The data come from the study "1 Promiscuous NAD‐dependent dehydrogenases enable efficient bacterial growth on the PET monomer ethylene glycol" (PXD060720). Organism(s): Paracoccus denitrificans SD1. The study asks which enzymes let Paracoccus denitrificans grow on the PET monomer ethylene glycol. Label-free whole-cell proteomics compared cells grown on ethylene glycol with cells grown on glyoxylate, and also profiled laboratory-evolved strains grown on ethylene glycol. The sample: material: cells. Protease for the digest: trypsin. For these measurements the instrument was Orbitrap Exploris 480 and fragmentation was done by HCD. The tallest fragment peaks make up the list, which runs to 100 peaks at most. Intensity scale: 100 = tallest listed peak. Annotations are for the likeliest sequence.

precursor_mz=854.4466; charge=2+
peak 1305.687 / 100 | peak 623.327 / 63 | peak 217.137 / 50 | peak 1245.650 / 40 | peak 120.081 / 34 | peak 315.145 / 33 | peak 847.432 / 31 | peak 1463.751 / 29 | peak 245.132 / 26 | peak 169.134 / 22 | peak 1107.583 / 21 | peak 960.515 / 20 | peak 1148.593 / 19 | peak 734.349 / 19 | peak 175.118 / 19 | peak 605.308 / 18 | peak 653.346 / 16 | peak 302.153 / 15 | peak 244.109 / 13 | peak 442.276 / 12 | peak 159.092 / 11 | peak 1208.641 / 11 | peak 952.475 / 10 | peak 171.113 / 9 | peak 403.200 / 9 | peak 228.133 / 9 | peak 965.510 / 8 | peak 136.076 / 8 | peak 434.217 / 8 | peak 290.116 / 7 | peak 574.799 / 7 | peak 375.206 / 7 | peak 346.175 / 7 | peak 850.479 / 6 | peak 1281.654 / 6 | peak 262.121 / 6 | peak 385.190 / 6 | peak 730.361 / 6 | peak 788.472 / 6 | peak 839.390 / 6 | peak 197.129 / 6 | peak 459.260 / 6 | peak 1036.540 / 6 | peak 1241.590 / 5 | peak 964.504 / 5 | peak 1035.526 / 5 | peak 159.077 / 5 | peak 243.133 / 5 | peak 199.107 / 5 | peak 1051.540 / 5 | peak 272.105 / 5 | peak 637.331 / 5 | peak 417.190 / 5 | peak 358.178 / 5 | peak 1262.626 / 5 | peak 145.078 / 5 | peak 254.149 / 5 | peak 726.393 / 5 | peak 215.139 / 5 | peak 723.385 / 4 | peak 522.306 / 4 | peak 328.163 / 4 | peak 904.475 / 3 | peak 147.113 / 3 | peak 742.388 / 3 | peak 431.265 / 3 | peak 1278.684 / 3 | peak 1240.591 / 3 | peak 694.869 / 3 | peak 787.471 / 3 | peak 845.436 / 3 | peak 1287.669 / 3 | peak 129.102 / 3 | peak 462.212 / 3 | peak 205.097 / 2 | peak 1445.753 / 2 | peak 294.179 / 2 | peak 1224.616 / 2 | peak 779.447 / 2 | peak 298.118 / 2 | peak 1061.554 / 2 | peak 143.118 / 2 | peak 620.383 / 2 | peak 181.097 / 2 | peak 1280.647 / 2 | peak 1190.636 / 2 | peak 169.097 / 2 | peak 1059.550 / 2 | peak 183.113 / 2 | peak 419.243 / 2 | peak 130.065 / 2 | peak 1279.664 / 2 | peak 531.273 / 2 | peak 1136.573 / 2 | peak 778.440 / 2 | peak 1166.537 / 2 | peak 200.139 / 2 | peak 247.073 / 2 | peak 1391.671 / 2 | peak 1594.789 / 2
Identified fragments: 175.118 y1 | 419.243 y3 | 605.308 y5 | 734.349 y6 | 847.432 y7 | 960.515 y8 | 1107.583 y9 | 1208.641 y10 | 1305.687 y11 | 653.346 y11 2+ | 1463.751 y13 | 1594.789 y14 | 245.132 b2 | 302.153 b3 | 403.200 b4 | 1287.669 y11-H2O | 694.869 y12-H2O 2+ | 1445.753 y13-H2O | 385.190 b4-H2O | 730.361 b7-H2O | 217.137 a2 | 375.206 a4 | 845.436 p-H2O 2+ | 159.077 internal GT | 171.113 internal TP-CO | 181.097 internal TP-H2O | 199.107 internal TP | 215.139 internal IE-CO | 243.133 internal IE | 272.105 internal MGT-H2O | 290.116 internal MGT | 328.163 internal PTF-H2O | 346.175 internal PTF | 459.260 internal PTFI | 120.081 imm F
Suggested sequence: IMGTPTFIIEGEMLR
Estimated probability: 99%
Elemental formula: C76H126N18O22S2
Precursor mass error: +3.0 ppm
Share of listed intensity explained: 54%
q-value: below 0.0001
Protein: DSBA oxidoreductase (Pden_1819, A1B322)
Location: 215-229
Organism: Paracoccus denitrificans
Neutral mass: 1706.879 Da
Further peaks fit a co-eluting peptide: WGAFPPVISDDTFVR, charge 2, m/z 853.93; its peaks: 244.109 b2 | 315.145 b3 | 462.212 b4 | 522.306 y4 | 637.331 y5 | 839.390 y7 | 952.475 y8 | 1051.540 y9 | 1148.593 y10 | 1245.650 y11